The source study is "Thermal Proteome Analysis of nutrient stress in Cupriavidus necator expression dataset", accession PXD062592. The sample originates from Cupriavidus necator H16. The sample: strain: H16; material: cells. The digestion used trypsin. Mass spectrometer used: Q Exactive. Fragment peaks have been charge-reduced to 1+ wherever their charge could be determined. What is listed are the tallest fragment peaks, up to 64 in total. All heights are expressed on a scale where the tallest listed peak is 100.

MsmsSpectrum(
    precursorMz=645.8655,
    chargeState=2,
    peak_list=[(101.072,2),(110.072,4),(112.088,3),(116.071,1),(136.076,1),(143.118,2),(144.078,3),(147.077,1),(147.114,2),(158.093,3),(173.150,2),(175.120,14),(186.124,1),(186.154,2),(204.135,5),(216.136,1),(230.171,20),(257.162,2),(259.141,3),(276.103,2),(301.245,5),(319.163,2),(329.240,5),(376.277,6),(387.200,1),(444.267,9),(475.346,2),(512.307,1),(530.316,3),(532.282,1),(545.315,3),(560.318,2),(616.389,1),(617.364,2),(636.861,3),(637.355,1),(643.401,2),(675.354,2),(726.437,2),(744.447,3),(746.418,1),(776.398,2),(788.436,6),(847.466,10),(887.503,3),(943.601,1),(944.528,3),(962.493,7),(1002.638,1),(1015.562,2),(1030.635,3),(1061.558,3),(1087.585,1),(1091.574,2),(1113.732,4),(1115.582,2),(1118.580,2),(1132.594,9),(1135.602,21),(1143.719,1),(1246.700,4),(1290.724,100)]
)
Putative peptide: [+229.1629]-VDTVSGVGATR
Assignment confidence: very high
Modifications: a TMT 6/10/11-plex tag on the N-terminus; Monoisotopic mass: 1289.7142 Da; Bond coverage: 9 of 10; Source protein: DUF5666 domain-containing protein (H16_A2157, Q0K9R7); Protein positions: 27-37; Species: Cupriavidus necator; Observed mass: 1289.716 Da; Order not fixed by the main ion series: V4-S5
Explained peaks: {"precursor": 1290.72, "whole tag": 230.17, "y1": 175.12, "y9": 847.47, "b2": 444.27, "y10": 962.49, "b6": 788.44, "b1": 329.24, "a1": 301.25, "y1-NH3": 158.09, "b3": 545.32, "y2-NH3": 259.14, "b7": 887.50, "imm(R-NH3)": 112.09, "b8": 944.53, "precursor-H2O^2+": 636.86, "b9": 1015.56, "y6": 560.32, "y8": 746.42, "precursor-NH3^2+": 637.36, "y4-NH3": 387.20}